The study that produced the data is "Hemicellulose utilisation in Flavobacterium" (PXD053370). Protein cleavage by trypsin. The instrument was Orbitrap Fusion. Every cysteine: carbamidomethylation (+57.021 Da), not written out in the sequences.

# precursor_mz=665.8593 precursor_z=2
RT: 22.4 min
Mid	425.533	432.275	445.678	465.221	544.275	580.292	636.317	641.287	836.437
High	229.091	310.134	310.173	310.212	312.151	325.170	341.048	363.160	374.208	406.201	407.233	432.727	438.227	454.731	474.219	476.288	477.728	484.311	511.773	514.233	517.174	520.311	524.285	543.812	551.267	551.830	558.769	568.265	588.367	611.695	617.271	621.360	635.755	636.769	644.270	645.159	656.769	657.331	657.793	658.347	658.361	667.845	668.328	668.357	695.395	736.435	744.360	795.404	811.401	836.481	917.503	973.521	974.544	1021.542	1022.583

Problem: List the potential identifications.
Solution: NNRPDLTPLYK 99%

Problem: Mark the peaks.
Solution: 520.311 = y4, 811.401 = b7, 406.201 = b7 2+, 1021.542 = b9, 310.173 = y2, 454.731 = b8 2+, 229.091 = b2, 621.360 = y5, 374.208 = PLY internal, 465.221 = b4-NH3

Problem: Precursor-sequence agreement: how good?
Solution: The expected m/z is 665.8593, making the error 0.0 ppm.

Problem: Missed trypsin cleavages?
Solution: No missed cleavages.

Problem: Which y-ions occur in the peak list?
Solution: y2, y4 and y5.

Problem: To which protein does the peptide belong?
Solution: UDP-N-acetyl-D-galactosamine dehydrogenase (SAMN02927916_3611, A0ABY0LZQ0, Flavobacterium anhuiense), residues 99 to 109 (not unique: other genes encoding it, 2).